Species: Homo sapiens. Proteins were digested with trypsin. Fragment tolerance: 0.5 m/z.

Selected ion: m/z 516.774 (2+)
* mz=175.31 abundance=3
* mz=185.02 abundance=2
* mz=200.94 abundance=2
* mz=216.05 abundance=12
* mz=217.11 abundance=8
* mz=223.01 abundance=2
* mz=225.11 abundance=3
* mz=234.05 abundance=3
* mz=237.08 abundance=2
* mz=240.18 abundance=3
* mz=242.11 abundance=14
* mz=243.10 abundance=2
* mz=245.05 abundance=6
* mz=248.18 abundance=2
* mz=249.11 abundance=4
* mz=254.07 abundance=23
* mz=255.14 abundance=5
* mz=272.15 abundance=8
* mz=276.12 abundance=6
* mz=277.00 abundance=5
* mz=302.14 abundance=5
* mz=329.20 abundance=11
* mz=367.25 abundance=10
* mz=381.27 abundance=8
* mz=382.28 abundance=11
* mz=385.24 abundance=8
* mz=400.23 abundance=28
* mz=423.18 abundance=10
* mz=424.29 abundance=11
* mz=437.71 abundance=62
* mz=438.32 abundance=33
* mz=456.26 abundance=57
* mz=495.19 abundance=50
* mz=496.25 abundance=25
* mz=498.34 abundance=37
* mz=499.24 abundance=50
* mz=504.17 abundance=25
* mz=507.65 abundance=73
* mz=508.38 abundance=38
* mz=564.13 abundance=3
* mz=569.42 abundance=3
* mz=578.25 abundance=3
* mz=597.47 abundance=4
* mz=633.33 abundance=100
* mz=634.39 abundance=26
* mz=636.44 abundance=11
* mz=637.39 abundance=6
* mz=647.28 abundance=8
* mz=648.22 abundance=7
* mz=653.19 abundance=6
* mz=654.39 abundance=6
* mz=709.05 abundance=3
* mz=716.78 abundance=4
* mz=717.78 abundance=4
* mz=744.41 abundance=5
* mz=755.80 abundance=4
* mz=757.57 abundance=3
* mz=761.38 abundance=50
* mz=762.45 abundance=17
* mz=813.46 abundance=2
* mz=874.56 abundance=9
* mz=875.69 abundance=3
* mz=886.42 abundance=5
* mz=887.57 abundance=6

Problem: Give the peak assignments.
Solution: b3-18 254.07, b3 272.15, y2 276.12, y6^2 381.27, b4-18 382.28, b4 400.23, y3 423.18, y7^2 437.71, precursor-18^2 507.65, y5 633.33, y5+i 634.39, y6-17 744.41, y6 761.38, y6+i 762.45, y7 874.56, y7+i 875.69, b8 886.42

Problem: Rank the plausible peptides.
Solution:
1. ASLQLPM[Oxidation]EK (99%)

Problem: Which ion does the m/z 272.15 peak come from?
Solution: The ion observed at m/z 272.15 is b3. It represents the first 3 residues (ASL), charge 1+.

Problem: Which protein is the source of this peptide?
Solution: Transformation/transcription domain-associated protein (TRRAP, Q9Y4A5), residues 933 to 941.